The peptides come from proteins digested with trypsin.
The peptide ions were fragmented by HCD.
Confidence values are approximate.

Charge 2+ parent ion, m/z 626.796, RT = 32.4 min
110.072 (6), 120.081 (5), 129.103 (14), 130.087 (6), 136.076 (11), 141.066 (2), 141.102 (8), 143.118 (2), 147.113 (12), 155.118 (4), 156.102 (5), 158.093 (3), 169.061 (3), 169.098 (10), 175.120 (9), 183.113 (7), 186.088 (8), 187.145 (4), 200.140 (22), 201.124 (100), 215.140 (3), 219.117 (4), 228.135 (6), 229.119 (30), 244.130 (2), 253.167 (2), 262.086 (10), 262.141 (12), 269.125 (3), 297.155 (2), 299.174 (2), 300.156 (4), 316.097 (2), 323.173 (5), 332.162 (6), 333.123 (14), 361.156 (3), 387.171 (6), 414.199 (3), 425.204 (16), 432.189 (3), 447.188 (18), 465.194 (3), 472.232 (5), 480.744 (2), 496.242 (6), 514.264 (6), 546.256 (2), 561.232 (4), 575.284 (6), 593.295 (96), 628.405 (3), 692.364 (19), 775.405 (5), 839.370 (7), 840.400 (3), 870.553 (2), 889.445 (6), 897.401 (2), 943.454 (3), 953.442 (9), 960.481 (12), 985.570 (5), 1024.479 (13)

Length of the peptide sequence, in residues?
11 amino acid residues.

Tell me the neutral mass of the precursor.
Using (m/z − 1.00728) × 2, the mass is 1251.577 Da.

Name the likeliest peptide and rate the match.
N[Deamidated]IANM[Oxidation]VPAYDK (very high)

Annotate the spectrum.
m/z 129.103: y1-H2O
m/z 130.087: y1-NH3
m/z 136.076: immonium Y
m/z 141.102: internal PA-CO
m/z 147.113: y1
m/z 158.093: internal AN-CO
m/z 169.098: internal PA
m/z 186.088: internal AN
m/z 201.124: a2
m/z 229.119: b2
m/z 244.130: y2-H2O
m/z 262.086: internal NM[Oxidation]
m/z 262.141: y2
m/z 299.174: internal IAN
m/z 300.156: b3
m/z 332.162: internal PAY
m/z 333.123: internal ANM[Oxidation]
m/z 361.156: internal NM[Oxidation]V
m/z 414.199: b4
m/z 425.204: y3
m/z 432.189: internal ANM[Oxidation]V
m/z 447.188: internal PAYD
m/z 496.242: y4
m/z 561.232: b5
m/z 575.284: y5-H2O
m/z 593.295: y5
m/z 692.364: y6
m/z 775.405: y7-CH4SO
m/z 889.445: y8-CH4SO
m/z 953.442: y8
m/z 960.481: y9-CH4SO
m/z 1024.479: y9

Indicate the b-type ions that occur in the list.
b2, b3, b4 and b5.

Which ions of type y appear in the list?
y1, y2, y3, y4, y5, y6, y8 and y9.